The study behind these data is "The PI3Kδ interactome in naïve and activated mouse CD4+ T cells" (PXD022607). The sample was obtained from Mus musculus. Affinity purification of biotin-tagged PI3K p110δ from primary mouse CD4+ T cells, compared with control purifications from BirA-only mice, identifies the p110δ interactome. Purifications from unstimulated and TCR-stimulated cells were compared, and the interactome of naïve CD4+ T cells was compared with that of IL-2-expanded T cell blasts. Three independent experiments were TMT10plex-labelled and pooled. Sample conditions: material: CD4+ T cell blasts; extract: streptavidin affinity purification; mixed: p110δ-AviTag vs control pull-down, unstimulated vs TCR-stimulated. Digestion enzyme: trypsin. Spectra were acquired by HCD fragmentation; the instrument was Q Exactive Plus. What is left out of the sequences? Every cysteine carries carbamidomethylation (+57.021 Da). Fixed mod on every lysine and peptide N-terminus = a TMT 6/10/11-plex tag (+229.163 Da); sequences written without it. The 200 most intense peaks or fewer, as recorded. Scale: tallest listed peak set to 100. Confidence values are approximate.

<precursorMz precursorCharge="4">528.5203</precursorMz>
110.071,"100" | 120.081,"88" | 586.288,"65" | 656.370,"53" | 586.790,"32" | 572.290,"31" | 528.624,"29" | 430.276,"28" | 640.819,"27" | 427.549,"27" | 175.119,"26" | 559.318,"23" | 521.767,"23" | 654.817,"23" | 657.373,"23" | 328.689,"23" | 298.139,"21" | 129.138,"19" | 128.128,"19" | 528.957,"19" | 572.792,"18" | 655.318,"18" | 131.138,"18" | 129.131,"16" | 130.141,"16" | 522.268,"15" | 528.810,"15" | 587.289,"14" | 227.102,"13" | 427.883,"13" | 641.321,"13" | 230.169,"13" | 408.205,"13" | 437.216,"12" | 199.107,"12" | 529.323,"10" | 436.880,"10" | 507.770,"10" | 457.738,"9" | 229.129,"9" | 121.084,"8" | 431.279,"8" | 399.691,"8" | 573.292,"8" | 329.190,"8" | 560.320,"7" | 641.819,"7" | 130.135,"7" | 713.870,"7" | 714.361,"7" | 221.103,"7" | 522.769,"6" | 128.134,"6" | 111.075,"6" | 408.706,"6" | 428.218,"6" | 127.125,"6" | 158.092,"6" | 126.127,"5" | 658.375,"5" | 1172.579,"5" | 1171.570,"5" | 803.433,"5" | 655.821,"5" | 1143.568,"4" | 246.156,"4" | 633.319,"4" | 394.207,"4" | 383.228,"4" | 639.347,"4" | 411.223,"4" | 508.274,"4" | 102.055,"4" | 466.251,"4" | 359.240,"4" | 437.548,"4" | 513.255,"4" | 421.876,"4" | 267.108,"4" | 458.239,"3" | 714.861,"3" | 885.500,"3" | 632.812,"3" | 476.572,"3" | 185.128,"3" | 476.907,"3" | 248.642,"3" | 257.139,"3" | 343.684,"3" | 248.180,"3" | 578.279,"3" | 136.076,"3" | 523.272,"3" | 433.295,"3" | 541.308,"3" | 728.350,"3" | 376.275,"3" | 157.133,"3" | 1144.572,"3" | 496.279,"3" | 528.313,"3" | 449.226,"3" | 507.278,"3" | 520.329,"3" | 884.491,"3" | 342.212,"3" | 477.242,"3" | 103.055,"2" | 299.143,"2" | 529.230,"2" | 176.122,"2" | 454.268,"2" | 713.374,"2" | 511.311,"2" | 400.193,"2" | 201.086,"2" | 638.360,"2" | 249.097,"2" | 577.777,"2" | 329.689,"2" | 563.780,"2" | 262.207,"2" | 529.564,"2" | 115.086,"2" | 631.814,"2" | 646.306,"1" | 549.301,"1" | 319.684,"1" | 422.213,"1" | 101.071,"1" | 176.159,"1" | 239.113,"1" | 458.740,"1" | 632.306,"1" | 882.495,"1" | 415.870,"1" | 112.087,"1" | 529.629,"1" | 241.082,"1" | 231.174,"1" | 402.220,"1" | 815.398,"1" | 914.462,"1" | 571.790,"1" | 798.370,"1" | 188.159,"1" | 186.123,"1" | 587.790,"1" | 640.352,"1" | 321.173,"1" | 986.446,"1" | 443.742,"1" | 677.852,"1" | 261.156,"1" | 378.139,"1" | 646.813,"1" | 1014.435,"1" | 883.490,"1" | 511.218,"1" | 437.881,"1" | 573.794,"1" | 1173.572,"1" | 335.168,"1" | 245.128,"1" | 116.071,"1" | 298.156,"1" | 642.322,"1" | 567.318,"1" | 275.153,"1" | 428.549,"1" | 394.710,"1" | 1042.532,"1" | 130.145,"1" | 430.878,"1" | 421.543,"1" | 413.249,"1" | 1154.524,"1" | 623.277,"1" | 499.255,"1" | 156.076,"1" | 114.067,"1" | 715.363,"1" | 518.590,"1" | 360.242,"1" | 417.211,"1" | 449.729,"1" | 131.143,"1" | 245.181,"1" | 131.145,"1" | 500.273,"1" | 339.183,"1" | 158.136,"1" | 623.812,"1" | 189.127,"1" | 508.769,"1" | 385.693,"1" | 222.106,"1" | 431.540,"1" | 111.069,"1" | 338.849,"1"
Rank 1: M(diox)RHEVQEHFPEALAR 0.85
Mods: dioxidation on M1
Theoretical neutral mass: 2110.0581 Da
Share of listed intensity explained: 71%
Backbone bonds with an ion: 13 of 14
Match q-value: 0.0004
Observed mass: 2110.052 Da
Residues whose order the peaks leave open: M1-R2
Peak labels: Imm-H = 110.071 | Imm-F = 120.081 | b7++ = 586.288 | y6+ = 656.370 | b7++ isotope = 586.790 | y4+ = 430.276 | y1+ = 175.119 | y5+ = 559.318 | b6++ = 521.767 | b8++ = 654.817 | y6+ isotope = 657.373 | y6++ = 328.689 | PEA internal = 298.139 | reporter ion = 129.138 | reporter ion = 128.128 | b8++ isotope = 655.318 | reporter ion = 131.138 | reporter ion = 129.131 | reporter ion = 130.141 | b6++ isotope = 522.268 | b7++ 2nd isotope = 587.289 | PE internal = 227.102 | intact tag = 230.169 | b4++ = 408.205 | b8+++ isotope = 437.216 | PE-CO internal = 199.107 | b8+++ = 436.880 | b5++ = 457.738 | y2-NH3+ = 229.129 | Imm-F isotope = 121.084 | y4+ isotope = 431.279 | b4-NH3++ = 399.691 | y6++ isotope = 329.190 | y5+ isotope = 560.320 | reporter ion = 130.135 | b6++ 2nd isotope = 522.769 | reporter ion = 128.134 | Imm-H isotope = 111.075 | b4++ isotope = 408.706 | reporter ion = 127.125 | y1-NH3+ = 158.092 | reporter ion = 126.127 | y6+ 2nd isotope = 658.375 | b7+ isotope = 1172.579 | b7+ = 1171.570 | y7+ = 803.433 | b8++ 2nd isotope = 655.821 | a7+ = 1143.568 | y2+ = 246.156 | y6-NH3+ = 639.347 | PEAL internal = 411.223 | Imm-E = 102.055 | y3+ = 359.240 | b8+++ 2nd isotope = 437.548 | b6-NH3++ = 513.255 | HE internal = 267.108 | b5++ isotope = 458.239 | AL internal = 185.128 | b3++ = 343.684 | b6++ 3rd isotope = 523.272 | y5-H2O+ = 541.308 | b9++ = 728.350 | AL-CO internal = 157.133 | a7+ isotope = 1144.572 | b5-NH3++ = 449.226 | y3-NH3+ = 342.212 | PEA internal isotope = 299.143 | y1+ isotope = 176.122 | b4-NH3++ isotope = 400.193 | EA internal = 201.086 | y6-H2O+ = 638.360 | HE-H2O internal = 249.097 | b7-NH3++ = 577.777 | y6++ 2nd isotope = 329.689 | b8-NH3++ = 646.306 | b2+ = 549.301 | y6-H2O++ = 319.684 | Imm-Q = 101.071 | HE-CO internal = 239.113 | b5++ 2nd isotope = 458.740 | Imm-R-NH3 = 112.087 | intact tag isotope = 231.174 | y7++ = 402.220 | b4+ = 815.398 | b5+ = 914.462 | b4-NH3+ = 798.370 | b7++ 3rd isotope = 587.790 | y6-NH3+ isotope = 640.352 | b8-NH3++ isotope = 646.813 | b8+++ 3rd isotope = 437.881 | b3-NH3++ = 335.168 | FP internal = 245.128 | b2++ = 275.153 | b6+ = 1042.532 | reporter ion = 130.145 | y4-NH3+ = 413.249 | y3+ isotope = 360.242 | b5-NH3++ isotope = 449.729 | reporter ion = 131.143 | reporter ion = 131.145